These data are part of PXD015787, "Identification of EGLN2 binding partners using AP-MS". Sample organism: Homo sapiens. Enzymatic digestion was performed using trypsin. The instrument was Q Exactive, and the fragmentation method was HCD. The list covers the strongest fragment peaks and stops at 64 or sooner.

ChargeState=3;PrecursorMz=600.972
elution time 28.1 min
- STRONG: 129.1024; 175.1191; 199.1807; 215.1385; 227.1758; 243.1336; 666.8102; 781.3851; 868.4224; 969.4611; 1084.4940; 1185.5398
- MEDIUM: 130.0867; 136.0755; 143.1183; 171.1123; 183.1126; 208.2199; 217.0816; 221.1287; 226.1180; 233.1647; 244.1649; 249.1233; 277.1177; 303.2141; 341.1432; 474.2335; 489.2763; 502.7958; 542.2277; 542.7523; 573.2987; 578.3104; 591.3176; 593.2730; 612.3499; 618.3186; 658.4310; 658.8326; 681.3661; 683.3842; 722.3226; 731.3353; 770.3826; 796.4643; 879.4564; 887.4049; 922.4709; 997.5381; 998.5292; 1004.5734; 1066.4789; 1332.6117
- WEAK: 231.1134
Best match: LLLEFTDTSYEE(+57.02)KR
Chance of being right: 75%
Other possibilities: LLLEFTDTSYEEK(+57.02)R (prob. 10%)
Precursor neutral mass: 1799.894 Da
Assigned peaks for the leading candidate: 136.0755 [imm. Y]; 175.1191 [y1]; 199.1807 [a2]; 215.1385 [int(LE-CO)]; 217.0816 [int(TD)]; 221.1287 [int(FT-CO)]; 227.1758 [b2]; 231.1134 [int(FT-H2O)]; 243.1336 [int(LE)]; 249.1233 [int(FT)]; 277.1177 [int(EF)]; 303.2141 [y2]; 489.2763 [y3]; 542.7523 [y8(2+)]; 593.2730 [y9(2+)]; 618.3186 [y4]; 666.8102 [y10(2+)]; 722.3226 [y11-H2O(2+)]; 731.3353 [y11(2+)]; 781.3851 [y5]; 868.4224 [y6]; 969.4611 [y7]; 1066.4789 [y8-H2O]; 1084.4940 [y8]; 1185.5398 [y9]; 1332.6117 [y10]